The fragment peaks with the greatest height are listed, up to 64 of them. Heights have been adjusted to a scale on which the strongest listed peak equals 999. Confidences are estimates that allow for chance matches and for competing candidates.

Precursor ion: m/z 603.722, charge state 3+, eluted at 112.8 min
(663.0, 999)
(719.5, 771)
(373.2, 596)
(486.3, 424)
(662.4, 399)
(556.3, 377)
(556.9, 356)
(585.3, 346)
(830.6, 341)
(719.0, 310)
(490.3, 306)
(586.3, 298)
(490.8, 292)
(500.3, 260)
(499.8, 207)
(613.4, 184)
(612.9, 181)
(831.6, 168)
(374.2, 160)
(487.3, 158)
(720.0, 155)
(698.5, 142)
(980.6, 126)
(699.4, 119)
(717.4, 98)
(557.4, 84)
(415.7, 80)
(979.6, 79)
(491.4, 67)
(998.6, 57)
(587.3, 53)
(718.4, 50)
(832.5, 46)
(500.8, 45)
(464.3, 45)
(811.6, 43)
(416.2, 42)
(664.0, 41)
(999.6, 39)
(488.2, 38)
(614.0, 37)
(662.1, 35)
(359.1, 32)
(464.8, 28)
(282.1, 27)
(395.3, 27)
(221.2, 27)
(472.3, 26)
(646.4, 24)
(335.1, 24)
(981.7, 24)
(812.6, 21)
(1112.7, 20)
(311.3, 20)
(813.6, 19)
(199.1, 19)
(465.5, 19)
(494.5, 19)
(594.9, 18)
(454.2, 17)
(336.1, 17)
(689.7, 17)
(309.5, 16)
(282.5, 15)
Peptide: (+304.21)-LLDALPALLVLPTR
ID confidence: firm, 99%
PTMs: a TMTpro tag on the N-terminus; Chemical formula: C79[13C]7H150N18[15N]2O21; Share of listed intensity explained: 51%; Protein match: Transcriptional regulator, AraC family (KY5_6353, A0A291QI27); Residues: 121-134; Species: Streptomyces formicae
Annotated peaks:
* 373.2 = y3
* 486.3 = y4
* 585.3 = y5
* 698.5 = y6
* 811.6 = y7
* 979.6 = y9
* 490.3 = y9++
* 646.4 = b3
* 717.4 = b4
* 830.6 = b5
* 998.6 = b7
* 499.8 = b7++
* 556.3 = b8++
* 613.4 = b9++
* 662.4 = b10++
* 719.0 = b11++
* 980.6 = b7-H2O
* 374.2 = y3 isotope
* 487.3 = y4 isotope
* 718.4 = b4 isotope
* 812.6 = y7 isotope
* 831.6 = b5 isotope
* 981.7 = b7-H2O isotope
* 999.6 = b7 isotope

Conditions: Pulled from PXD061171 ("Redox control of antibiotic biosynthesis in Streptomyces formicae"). Organism(s): Streptomyces formicae. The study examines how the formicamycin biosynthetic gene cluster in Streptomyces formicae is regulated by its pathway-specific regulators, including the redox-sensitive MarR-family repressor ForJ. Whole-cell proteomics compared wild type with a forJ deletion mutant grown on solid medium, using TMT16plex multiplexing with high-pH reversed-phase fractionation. The sample: material: whole-cell biomass; medium: SFM agar; time: 5 days growth. Proteolysis: trypsin. The measurements used Orbitrap Eclipse as the mass spectrometer and CID for fragmentation. Fragments were measured at unit resolution, so match them within 0.5 m/z.